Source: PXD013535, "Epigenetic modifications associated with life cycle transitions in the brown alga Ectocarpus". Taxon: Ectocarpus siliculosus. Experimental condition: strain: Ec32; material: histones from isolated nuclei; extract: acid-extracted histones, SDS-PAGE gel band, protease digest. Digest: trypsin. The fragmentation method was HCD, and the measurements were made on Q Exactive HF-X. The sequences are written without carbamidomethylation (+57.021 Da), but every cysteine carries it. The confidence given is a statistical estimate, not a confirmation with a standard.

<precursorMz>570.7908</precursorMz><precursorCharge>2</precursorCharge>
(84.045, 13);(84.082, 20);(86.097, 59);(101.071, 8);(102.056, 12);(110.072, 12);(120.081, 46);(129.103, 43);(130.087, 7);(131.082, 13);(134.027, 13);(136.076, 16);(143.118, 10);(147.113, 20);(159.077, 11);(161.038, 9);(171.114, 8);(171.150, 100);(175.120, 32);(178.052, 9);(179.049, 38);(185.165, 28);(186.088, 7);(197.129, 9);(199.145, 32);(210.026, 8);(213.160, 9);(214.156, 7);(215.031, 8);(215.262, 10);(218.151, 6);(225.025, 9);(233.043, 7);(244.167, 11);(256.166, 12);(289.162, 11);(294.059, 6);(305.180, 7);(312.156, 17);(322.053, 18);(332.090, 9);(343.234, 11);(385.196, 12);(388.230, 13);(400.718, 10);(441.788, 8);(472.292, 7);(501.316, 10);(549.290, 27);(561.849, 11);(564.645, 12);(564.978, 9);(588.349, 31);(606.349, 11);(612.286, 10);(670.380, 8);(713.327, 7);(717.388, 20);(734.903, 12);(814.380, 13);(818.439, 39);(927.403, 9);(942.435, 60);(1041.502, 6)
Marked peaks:
- y_1, 147.113
- y_3, 305.180
- y_5, 612.286
- y_6, 713.327
- y_7, 814.380
- y_9, 942.435
- y_10, 1041.502
- b_2, 199.145
- b_3, 256.166
- y_1-H2O, 129.103
- y_1-NH3, 130.087
- a_2, 171.150
- immonium K-NH3, 84.082
- immonium F, 120.081
Candidate: VVGATTCFGTK
Match confidence: confident
Mods: only the fixed ones
Molecular formula: C49H81N13O16S
Precursor mass error: +2.2 ppm
Share of listed intensity explained: 35%
Bond coverage: 8 of 10
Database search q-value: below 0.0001
Protein's organism: Ectocarpus siliculosus
Residues the ladder does not order: C7-F8, G9-T10